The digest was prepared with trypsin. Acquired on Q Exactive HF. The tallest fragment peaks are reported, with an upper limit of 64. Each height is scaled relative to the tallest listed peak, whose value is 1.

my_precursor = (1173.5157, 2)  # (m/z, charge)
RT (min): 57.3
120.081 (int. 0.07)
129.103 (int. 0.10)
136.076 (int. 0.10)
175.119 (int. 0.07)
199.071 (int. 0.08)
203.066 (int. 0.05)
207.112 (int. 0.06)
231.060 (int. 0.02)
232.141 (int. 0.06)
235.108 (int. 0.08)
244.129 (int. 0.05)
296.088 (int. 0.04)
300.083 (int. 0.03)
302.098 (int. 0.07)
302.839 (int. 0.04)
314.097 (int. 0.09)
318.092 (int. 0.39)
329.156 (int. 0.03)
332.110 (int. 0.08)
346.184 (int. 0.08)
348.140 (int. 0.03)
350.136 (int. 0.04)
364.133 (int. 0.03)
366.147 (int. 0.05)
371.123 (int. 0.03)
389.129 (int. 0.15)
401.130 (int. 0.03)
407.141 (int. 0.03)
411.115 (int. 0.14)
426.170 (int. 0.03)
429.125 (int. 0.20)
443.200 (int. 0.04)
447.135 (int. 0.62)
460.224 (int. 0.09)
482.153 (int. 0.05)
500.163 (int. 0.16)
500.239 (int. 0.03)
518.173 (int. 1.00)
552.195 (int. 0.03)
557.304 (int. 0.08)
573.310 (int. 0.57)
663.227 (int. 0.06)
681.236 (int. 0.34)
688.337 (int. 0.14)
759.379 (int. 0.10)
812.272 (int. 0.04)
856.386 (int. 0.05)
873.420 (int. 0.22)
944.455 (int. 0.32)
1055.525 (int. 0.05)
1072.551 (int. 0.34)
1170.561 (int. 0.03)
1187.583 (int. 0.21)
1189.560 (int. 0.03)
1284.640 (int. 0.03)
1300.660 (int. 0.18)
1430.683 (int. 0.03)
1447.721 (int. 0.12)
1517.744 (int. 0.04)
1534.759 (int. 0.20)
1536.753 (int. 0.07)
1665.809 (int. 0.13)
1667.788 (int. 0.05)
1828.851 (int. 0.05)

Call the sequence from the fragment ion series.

The precursor m/z of 1173.5157 at charge 2+ translates to a neutral mass of 2345.017 Da.

y ions: C-terminus first, starting mass water plus a proton (19.018):
y1 175.119: +156.101 = R
y2 232.141: +57.022 = G
y3 346.184: +114.043 = N
y4 460.224: +114.040 = N
y5 573.310: +113.086 = L/I
y6 688.337: +115.027 = D
y7 759.379: +71.042 = A
y8 873.420: +114.041 = N
y9 944.455: +71.035 = A
y10 1072.551: +128.096 = K
y11 1187.583: +115.032 = D
y12 1300.660: +113.077 = L/I
y13 1447.721: +147.061 = F
y14 1534.759: +87.038 = S
y15 1665.809: +131.050 = M
Subtract the last y ion from the whole peptide (MH+): 680.22 = a stretch of undetermined residues

b series, read from the N-terminus, beginning at a proton (1.007):
b ion 332.110: +331.103 = a stretch of undetermined residues
b ion 447.135: +115.025 = D
b ion 518.173: +71.038 = A
b ion 681.236: +163.063 = Y
b ion 812.272: +131.036 = M

These steps get as far as <gap 331.103>DAYMSFLDKANADLNNGR, leaving the gaps open. Each L may be isoleucine.

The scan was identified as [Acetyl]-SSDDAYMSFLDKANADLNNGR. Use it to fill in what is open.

The gap of 331.103 is [Acetyl]-SSD, calculated 331.102.
The whole peptide comes to 2345.023 Da, against 2345.017 measured.

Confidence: confident, 99%
Fragment annotation: F immonium (120.081), Y immonium (136.076), y(1) (175.119), b(2)-18 (199.071), internal-SD (203.066), internal-AY-28 (207.112), internal-DD (231.060), y(2) (232.141), internal-AY (235.108), internal-DK (244.129), internal-SDD-18 (300.083), internal-DDA (302.098), b(3)-18 (314.097), internal-SDD (318.092), y(3)-17 (329.156), b(3) (332.110), y(3) (346.184), internal-DAY (350.136), internal-AYM (366.147), internal-SDDA (389.129), b(4)-18 (429.125), y(4)-17 (443.200), b(4) (447.135), y(4) (460.224), b(5)-18 (500.163), b(5) (518.173), y(5) (573.310), b(6)-18 (663.227), b(6) (681.236), y(6) (688.337), y(7) (759.379), b(7) (812.272), y(8)-17 (856.386), y(8) (873.420), y(9) (944.455), y(10)-17 (1055.525), y(10) (1072.551), y(11) (1187.583), y(12) (1300.660), y(13) (1447.721), y(14)-17 (1517.744), y(14) (1534.759), y(15) (1665.809), y(16) (1828.851)